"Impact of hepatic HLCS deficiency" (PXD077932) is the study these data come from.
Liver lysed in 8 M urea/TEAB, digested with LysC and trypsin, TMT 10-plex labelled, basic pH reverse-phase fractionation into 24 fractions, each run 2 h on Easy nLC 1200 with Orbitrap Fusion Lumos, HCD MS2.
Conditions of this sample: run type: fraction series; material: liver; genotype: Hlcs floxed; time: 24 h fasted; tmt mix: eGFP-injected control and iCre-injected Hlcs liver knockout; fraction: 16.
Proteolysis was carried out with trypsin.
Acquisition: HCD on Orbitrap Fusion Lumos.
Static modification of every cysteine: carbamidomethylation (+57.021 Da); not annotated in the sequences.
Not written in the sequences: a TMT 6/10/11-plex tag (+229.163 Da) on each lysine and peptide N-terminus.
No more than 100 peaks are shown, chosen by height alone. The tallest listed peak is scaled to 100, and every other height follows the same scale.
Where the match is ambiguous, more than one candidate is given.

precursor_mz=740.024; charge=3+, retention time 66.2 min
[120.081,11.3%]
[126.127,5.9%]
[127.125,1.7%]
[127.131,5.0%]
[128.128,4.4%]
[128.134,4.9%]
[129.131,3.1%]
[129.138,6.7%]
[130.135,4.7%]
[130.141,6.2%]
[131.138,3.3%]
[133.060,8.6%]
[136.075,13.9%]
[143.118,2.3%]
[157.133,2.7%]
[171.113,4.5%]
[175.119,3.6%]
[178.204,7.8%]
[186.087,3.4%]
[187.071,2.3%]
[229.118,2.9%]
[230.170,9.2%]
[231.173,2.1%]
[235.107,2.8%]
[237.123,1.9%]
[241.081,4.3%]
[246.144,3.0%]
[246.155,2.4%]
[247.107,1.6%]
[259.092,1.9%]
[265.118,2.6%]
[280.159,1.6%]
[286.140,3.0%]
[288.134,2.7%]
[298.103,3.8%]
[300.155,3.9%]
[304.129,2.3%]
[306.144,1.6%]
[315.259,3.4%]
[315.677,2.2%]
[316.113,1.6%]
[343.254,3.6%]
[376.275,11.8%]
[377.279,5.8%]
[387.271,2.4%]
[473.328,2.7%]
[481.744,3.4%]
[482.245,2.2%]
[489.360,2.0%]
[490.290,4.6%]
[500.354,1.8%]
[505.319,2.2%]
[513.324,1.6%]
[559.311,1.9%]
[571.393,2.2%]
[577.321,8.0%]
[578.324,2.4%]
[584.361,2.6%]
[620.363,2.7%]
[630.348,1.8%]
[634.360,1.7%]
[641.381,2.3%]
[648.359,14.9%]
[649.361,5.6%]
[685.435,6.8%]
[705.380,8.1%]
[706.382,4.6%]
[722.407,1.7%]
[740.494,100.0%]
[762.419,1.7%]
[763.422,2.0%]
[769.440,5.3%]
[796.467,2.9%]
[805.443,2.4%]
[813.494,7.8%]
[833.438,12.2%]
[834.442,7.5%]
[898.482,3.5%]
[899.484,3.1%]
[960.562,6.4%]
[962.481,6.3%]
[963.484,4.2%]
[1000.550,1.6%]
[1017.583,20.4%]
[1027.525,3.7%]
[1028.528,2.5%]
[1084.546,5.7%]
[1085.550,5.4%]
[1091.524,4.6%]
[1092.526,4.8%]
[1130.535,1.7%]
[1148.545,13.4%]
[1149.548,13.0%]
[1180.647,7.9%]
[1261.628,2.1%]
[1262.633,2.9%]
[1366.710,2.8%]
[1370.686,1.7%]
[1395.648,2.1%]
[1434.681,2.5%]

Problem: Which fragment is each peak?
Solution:
ion	m/z
y1 +N	133.06
y2 +L	246.14
b1 +I	343.25
b2 +M[Oxidation]	490.29
b3 +S	577.32
b4 +A	648.36
b5 +G	705.38
b6 +Q	833.44
b7 +E	962.48
b8 +E	1091.52
b9 +G	1148.55
b10 +I	1261.63
y2-NH3	229.12
y3-NH3	300.16
b3-CH4SO	513.32
b3-H2O	559.31
b4-CH4SO	584.36
b4-H2O	630.35
b5-CH4SO	641.38
b6-CH4SO	769.44
b7-CH4SO	898.48
b8-CH4SO	1027.53
b9-CH4SO	1084.55
b9-H2O	1130.54
a1	315.26
a4	620.36
a6	805.44
int(IGD)	286.14
int(FGT-H2O)	288.13
int(EEG-H2O)	298.10
int(FGT)	306.14
int(EEG)	316.11
Imm-F	120.08
Imm-Y	136.08
whole tag	230.17
reporter	126.13
reporter	127.13
reporter	127.13
reporter	128.13
reporter	128.13
reporter	129.13
reporter	129.14
reporter	130.14
reporter	130.14
reporter	131.14
whole tag isotope	231.17
b3 isotope	578.32
b4 isotope	649.36
b5 isotope	706.38
b6 isotope	834.44
b7-CH4SO isotope	899.48
b7 isotope	963.48
b8-CH4SO isotope	1028.53
b9-CH4SO isotope	1085.55
b8 isotope	1092.53
b9 isotope	1149.55
b10 isotope	1262.63

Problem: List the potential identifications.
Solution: IM[Oxidation]SAGQEEGIGDFGTYALN
Confidence: 99%
Alternative assignments: n/a

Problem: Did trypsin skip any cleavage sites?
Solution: Zero.

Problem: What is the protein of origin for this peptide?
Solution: Dimethylglycine dehydrogenase, mitochondrial (Dmgdh, Q9DBT9), residues 691 to 709.

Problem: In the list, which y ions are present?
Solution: y1 and y2.

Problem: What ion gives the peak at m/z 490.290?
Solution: m/z 490.290: b2, the first 2 residues (IM), charge 1+.